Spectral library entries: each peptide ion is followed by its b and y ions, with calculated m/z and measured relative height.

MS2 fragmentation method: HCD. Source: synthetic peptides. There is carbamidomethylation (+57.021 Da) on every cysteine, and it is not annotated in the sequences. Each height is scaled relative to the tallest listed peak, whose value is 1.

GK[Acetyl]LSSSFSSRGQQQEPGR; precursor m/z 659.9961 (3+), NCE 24
228.134 0.42 (b2)
329.193 0.01 (y3)
341.218 0.15 (b3)
428.250 0.03 (b4)
528.271 0.08 (y9^2)
571.787 0.03 (y10^2)
615.303 0.06 (y11^2)
688.837 0.09 (y12^2)
732.353 0.10 (y13^2)
775.869 0.21 (y14^2)
819.385 0.87 (y15^2)
825.398 0.01 (b15^2)
875.927 1.00 (y16^2)

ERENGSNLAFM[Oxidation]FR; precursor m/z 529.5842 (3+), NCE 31
175.119 0.11 (y1)
286.151 0.02 (b2)
293.633 0.02 (b5^2)
308.649 0.13 (y4^2)
322.187 0.11 (y2)
337.149 0.02 (b6^2)
344.168 0.05 (y5^2)
394.170 0.07 (b7^2)
400.710 0.02 (y6^2)
415.194 0.02 (b3)
450.712 0.17 (b8^2)
469.223 0.24 (y3)
486.231 0.02 (b9^2)
586.258 0.12 (b5)
616.291 1.00 (y4)
673.290 0.15 (b6)
687.328 0.85 (y5)
787.333 0.97 (b7)
800.412 0.10 (y6)
900.417 0.12 (b8)
914.455 0.04 (y7)
971.454 0.05 (b9)

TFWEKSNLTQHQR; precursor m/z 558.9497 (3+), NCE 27
175.119 0.02 (y1)
249.123 0.16 (b2)
303.178 0.03 (y2)
335.175 0.02 (y5^2)
391.717 0.01 (y6^2)
435.203 0.02 (b3)
440.236 0.09 (y3)
492.254 0.03 (y8^2)
556.302 0.14 (y9^2)
568.295 0.10 (y4)
620.823 0.20 (y10^2)
669.343 0.09 (y5)
713.863 1.00 (y11^2)
787.397 0.07 (y12^2)
893.415 0.01 (b7)
896.470 0.02 (y7)
983.502 0.05 (y8)
1006.499 0.01 (b8)

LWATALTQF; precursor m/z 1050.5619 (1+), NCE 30
294.145 0.21 (y2)
300.171 0.22 (b2)
371.208 0.29 (b3)
395.193 0.19 (y3)
472.255 0.30 (b4)
508.277 0.27 (y4)
543.293 1.00 (b5)
579.314 0.25 (y5)
656.377 1.00 (b6)
680.361 0.36 (y6)
757.424 0.72 (b7)
885.483 0.50 (b8)

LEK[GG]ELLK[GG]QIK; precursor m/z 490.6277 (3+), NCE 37
147.113 0.62 (y1)
243.134 0.33 (b2)
260.197 0.26 (y2)
388.255 0.31 (y3)
485.272 0.45 (b3)
614.314 0.18 (b4)
630.393 1.00 (y4)
727.398 0.21 (b5)
743.477 0.61 (y5)
840.483 0.18 (b6)
856.561 0.25 (y6)
985.604 0.25 (y7)

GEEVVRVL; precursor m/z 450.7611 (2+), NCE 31
132.102 0.07 (y1)
187.071 0.67 (b2)
231.170 0.03 (y2)
316.114 0.20 (b3)
387.271 0.36 (y3)
486.340 0.76 (y4)
585.408 0.68 (y5)
670.352 0.08 (b6)
714.451 1.00 (y6)
769.420 0.03 (b7)

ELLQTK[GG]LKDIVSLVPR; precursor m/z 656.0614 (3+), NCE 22
243.134 0.29 (b2)
272.172 0.09 (y2)
335.716 0.04 (y6^2)
356.218 0.11 (b3)
371.240 0.21 (y3)
484.324 0.18 (y4)
513.819 0.08 (y9^2)
534.824 0.26 (b8^2)
570.361 0.10 (y10^2)
571.356 1.00 (y5)
585.324 0.05 (b5)
592.338 0.17 (b9^2)
648.880 0.60 (b10^2)
670.425 0.81 (y6)
691.430 0.11 (y11^2)
698.414 0.60 (b11^2)
741.954 0.50 (y12^2)
783.509 0.13 (y7)
798.472 0.11 (b13^2)
805.983 0.54 (y13^2)
848.006 0.04 (b14^2)
862.525 0.69 (y14^2)
898.536 0.38 (y8)
940.546 0.07 (b7)

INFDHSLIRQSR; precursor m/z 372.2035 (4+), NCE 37
175.119 0.24 (y1)
262.151 0.09 (y2)
273.659 0.02 (y4^2)
330.201 0.09 (y5^2)
332.861 0.19 (y8^3)
371.204 0.02 (y9^3)
386.743 0.21 (y6^2)
390.210 0.21 (y3)
430.259 0.82 (y7^2)
498.789 1.00 (y8^2)
556.302 0.18 (y9^2)
629.836 0.03 (y10^2)

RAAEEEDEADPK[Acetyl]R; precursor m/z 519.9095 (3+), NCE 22
175.119 0.07 (y1)
221.642 0.31 (y3^2)
279.156 0.16 (y4^2)
299.183 0.06 (b3)
314.674 0.16 (y5^2)
343.659 0.08 (b6^2)
345.224 0.02 (y2)
379.196 0.05 (y6^2)
401.172 0.19 (b7^2)
428.225 0.20 (b4)
436.709 0.10 (y7^2)
442.277 1.00 (y3)
465.694 0.47 (b8^2)
501.212 0.29 (b9^2)
557.304 0.84 (y4)
558.726 0.18 (b10^2)
628.341 0.69 (y5)
686.310 0.49 (b6)
757.384 0.14 (y6)
801.337 0.47 (b7)
872.411 0.12 (y7)
930.380 0.42 (b8)
1001.417 0.07 (b9)
1116.444 0.10 (b10)

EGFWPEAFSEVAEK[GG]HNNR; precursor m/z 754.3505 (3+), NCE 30
175.119 0.03 (y1)
187.071 0.09 (b2)
289.162 0.02 (y2)
334.140 0.15 (b3)
403.205 0.05 (y3)
491.744 0.02 (y7^2)
520.219 0.06 (b4)
540.264 0.10 (y4)
541.279 0.03 (y8^2)
649.316 0.06 (y10^2)
722.850 0.09 (y11^2)
758.369 0.15 (y12^2)
782.402 0.07 (y5)
822.890 0.10 (y13^2)
871.416 1.00 (y14^2)
911.444 0.07 (y6)
964.456 0.11 (y15^2)
982.481 0.14 (y7)
1081.550 0.07 (y8)
1210.592 0.03 (y9)
1297.624 0.06 (y10)
1444.693 0.02 (y11)
1515.730 0.01 (y12)

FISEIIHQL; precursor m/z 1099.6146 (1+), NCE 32
260.160 0.14 (y2)
261.160 0.11 (b2)
397.219 1.00 (y3)
477.234 0.53 (b4)
510.303 0.23 (y4)
590.318 0.38 (b5)
703.403 0.14 (b6)
839.462 0.07 (y7)
840.461 0.34 (b7)
968.520 0.30 (b8)